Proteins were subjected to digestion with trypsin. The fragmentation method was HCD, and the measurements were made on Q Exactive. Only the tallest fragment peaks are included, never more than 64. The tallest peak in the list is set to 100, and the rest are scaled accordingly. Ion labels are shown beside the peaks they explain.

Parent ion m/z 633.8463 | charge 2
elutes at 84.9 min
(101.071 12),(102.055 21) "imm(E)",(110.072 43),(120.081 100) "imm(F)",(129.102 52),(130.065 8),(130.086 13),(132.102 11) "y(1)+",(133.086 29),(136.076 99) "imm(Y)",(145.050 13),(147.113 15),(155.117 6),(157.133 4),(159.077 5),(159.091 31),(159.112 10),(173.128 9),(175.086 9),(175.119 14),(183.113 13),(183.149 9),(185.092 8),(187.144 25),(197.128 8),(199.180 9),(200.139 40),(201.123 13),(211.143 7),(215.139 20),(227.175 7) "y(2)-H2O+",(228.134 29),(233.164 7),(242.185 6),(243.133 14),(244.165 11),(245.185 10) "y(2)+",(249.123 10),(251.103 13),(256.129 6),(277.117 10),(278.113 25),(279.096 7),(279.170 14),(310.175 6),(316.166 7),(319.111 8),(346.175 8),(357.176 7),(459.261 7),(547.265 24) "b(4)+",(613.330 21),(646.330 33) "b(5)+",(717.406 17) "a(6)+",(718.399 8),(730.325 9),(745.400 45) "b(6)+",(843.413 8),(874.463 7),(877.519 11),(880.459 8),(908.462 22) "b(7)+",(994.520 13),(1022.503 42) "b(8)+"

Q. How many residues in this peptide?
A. It contains 10 residues.

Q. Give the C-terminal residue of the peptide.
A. Leucine or isoleucine, written L/I.

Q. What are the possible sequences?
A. NRFEVVYNLL
Estimated confidence: firm
Alternative assignments: none close

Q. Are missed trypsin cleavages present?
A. It contains 1, located after R2.

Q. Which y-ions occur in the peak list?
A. y1 and y2.